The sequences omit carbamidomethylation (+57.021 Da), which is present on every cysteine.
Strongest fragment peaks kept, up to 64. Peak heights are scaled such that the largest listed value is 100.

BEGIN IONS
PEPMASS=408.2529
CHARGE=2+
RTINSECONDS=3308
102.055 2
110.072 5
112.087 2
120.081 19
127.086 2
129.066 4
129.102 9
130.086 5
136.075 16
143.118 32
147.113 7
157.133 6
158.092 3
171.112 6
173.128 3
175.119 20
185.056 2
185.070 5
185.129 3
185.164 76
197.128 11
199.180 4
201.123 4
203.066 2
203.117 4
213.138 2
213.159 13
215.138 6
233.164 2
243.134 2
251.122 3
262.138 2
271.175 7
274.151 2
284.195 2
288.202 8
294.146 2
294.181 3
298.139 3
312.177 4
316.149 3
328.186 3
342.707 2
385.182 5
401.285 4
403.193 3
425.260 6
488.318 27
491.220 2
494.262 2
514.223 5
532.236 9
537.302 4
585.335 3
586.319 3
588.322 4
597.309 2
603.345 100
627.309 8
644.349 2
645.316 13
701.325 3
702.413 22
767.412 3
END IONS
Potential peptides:
1) LVDSILR, near certain, 99%
Calculated monoisotopic mass: 814.4913 Da
Cleavages seen: 6 of 6
Organism: Marchantia polymorpha
Measured neutral mass: 814.491 Da
Peaks accounted for:
- y5+, 603.345
- a2+, 185.164
- y4+, 488.318
- y6+, 702.413
- y1+, 175.119
- b2+, 213.159
- y2+, 288.202
- y2-NH3+, 271.175
- internal SI, 201.123
- y3+, 401.285
- internal DSI, 316.149
- internal DSI-H2O, 298.139
- y5-NH3+, 586.319
- internal SI-CO, 173.128
- y5-H2O+, 585.335
- b3+, 328.186
- y1-NH3+, 158.092
- imm. R-NH3, 112.087
- internal DS, 203.066
- y6-H2O++, 342.707
- internal DS-H2O, 185.056

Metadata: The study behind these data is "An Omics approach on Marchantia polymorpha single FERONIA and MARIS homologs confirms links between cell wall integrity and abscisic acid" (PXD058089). Species of origin: Marchantia polymorpha. Recorded for this sample: run type: fraction series; material: thallus with rhizoids; pooled conditions: Tak-1, Tak-2, Mpfer-1, Mpmri-1; extract: strong cation exchange fractionation; fraction: SCX fraction 8. Proteolysis: trypsin. MS instrument: Q Exactive Plus | fragmentation: HCD.